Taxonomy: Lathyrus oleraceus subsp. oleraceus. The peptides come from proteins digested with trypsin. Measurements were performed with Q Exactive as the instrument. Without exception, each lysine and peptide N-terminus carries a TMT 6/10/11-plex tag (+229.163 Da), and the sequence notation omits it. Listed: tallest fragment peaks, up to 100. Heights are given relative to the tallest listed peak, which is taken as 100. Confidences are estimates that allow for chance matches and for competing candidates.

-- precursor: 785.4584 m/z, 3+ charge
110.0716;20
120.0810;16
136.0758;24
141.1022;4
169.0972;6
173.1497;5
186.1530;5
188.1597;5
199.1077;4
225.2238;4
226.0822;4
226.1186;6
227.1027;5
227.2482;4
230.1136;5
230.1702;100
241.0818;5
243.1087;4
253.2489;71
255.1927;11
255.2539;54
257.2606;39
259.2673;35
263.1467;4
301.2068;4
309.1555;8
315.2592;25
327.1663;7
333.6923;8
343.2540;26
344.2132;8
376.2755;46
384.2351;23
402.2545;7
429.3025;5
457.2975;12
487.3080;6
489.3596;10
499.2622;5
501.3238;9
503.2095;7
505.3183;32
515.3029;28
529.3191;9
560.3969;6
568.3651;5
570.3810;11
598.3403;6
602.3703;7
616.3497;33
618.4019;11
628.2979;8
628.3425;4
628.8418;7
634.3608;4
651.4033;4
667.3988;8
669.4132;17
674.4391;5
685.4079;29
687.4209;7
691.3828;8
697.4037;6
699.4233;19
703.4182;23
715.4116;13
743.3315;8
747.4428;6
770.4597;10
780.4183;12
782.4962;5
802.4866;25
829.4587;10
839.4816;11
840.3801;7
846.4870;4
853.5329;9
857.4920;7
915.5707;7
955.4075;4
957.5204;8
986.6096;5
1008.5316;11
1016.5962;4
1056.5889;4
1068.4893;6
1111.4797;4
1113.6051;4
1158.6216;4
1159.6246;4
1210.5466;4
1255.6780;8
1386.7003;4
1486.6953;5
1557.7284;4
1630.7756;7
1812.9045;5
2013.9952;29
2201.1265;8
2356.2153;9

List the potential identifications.
ATVTTVIALPPEEENALK (99%)

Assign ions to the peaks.
mz,ion
376.28,y1 +K
489.36,y2 +L
560.40,y3 +A
674.44,y4 +N
1158.62,y8
1255.68,y9 +P
628.34,y9^2
301.21,b1 +A
402.25,b2 +T
501.32,b3 +V
602.37,b4 +T
703.42,b5 +T
802.49,b6 +V
915.57,b7 +I
986.61,b8 +A
685.41,b5-18
230.17,cleaved tag
1159.62,y8 M+1

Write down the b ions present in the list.
b1, b2, b3, b4, b5, b6, b7 and b8.

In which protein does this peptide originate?
ATP synthase subunit O, mitochondrial (KIW84_055786, A0A9D5AKD5, Pisum sativum), residues 168 to 185.

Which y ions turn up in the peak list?
y1, y2, y3, y4, y8 and y9.